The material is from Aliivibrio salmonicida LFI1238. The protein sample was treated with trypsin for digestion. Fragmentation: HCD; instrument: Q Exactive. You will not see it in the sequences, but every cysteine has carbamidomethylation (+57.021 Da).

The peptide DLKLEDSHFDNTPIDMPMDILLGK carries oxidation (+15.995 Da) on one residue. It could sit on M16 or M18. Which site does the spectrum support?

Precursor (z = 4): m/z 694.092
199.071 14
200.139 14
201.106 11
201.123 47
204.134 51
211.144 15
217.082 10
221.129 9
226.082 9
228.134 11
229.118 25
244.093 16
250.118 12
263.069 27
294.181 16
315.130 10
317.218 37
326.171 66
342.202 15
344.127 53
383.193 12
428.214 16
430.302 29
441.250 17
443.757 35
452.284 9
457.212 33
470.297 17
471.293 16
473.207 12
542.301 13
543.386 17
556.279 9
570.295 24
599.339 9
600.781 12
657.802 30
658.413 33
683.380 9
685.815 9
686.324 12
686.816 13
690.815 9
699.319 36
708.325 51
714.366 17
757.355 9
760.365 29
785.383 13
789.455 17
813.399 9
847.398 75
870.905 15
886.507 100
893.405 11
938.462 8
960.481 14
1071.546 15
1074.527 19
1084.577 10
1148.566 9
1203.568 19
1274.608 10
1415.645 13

Take y8^2 at 443.757, y7 at 789.455 and y8 at 886.507: this evidence fits M16 and not M18. M16 is the modified position, so the peptide reads DLKLEDSHFDNTPIDM[+15.9949]PMDILLGK.

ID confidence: 99%
Interpreted peaks:
201.12	a2
204.13	y2
211.14	internal PI
229.12	b2
263.07	internal DM[+15.9949]
317.22	y3
326.17	internal PID
342.20	internal DIL
344.13	internal PMD
430.30	y4
443.76	y8^2
452.28	b4-H2O
457.21	internal PMDI
470.30	b4
473.21	internal PIDM[+15.9949]
543.39	y5
570.30	internal PMDIL
599.34	b5
600.78	b10^2
657.80	b11^2
658.41	y6
683.38	internal PMDILL
699.32	b12-H2O^2
708.33	b12^2
714.37	b6
789.46	y7
813.40	b14^2
870.91	b15^2
886.51	y8
938.46	b8
1084.58	y10-CH4SO
1148.57	y10
1415.65	b12